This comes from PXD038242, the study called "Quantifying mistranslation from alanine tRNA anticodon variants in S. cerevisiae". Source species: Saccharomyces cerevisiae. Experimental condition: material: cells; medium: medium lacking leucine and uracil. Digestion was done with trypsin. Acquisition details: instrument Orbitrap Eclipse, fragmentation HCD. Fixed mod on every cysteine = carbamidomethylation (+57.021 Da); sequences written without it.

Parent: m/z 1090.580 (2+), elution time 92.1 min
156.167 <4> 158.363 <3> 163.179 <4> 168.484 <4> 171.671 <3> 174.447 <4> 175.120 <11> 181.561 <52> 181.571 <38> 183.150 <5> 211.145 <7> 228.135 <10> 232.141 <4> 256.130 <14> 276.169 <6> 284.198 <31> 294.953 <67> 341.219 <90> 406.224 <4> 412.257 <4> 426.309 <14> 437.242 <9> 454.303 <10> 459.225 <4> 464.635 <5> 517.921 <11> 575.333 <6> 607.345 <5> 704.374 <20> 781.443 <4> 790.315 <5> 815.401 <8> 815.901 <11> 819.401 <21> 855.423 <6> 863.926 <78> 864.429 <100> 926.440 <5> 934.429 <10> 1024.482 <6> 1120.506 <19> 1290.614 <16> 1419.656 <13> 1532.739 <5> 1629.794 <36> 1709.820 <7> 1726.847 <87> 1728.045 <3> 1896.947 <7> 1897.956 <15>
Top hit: LK(ac)GLPPLEK(ac)WDDEWITR, very likely, 90%
Theoretical neutral mass: 2179.1314 Da
Cleavages seen: 14 of 16
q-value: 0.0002
Source protein: Uncharacterized GTP-binding protein YGR210C (YGR210C, P42942)
Organism: Saccharomyces cerevisiae
Neutral mass: 2179.145 Da
Ions assigned:
156.167 <4>(unassigned) 158.363 <3>(unassigned) 163.179 <4>(unassigned) 168.484 <4>(unassigned) 171.671 <3>(unassigned) 174.447 <4>(unassigned) 175.120 <11>(y1) 181.561 <52>(unassigned) 181.571 <38>(unassigned) 183.150 <5>(internal-LP-CO) 211.145 <7>(internal-LP) 228.135 <10>(internal-K(ac)G) 232.141 <4>(unassigned) 256.130 <14>(unassigned) 276.169 <6>(y2) 284.198 <31>(b2) 294.953 <67>(unassigned) 341.219 <90>(b3) 406.224 <4>(unassigned) 412.257 <4>(unassigned) 426.309 <14>(a4) 437.242 <9>(internal-PPLE) 454.303 <10>(b4) 459.225 <4>(unassigned) 464.635 <5>(unassigned) 517.921 <11>(unassigned) 575.333 <6>(y4) 607.345 <5>(internal-PPLEK(ac)) 704.374 <20>(y5) 781.443 <4>(unassigned) 790.315 <5>(unassigned) 815.401 <8>(y12^2+) 815.901 <11>(y12^2+ iso1) 819.401 <21>(y6) 855.423 <6>(unassigned) 863.926 <78>(y13^2+) 864.429 <100>(y13^2+ iso1) 926.440 <5>(unassigned) 934.429 <10>(y7) 1024.482 <6>(unassigned) 1120.506 <19>(y8) 1290.614 <16>(y9) 1419.656 <13>(y10) 1532.739 <5>(y11) 1629.794 <36>(y12) 1709.820 <7>(y13-NH3) 1726.847 <87>(y13) 1728.045 <3>(unassigned) 1896.947 <7>(y15) 1897.956 <15>(y15 iso1)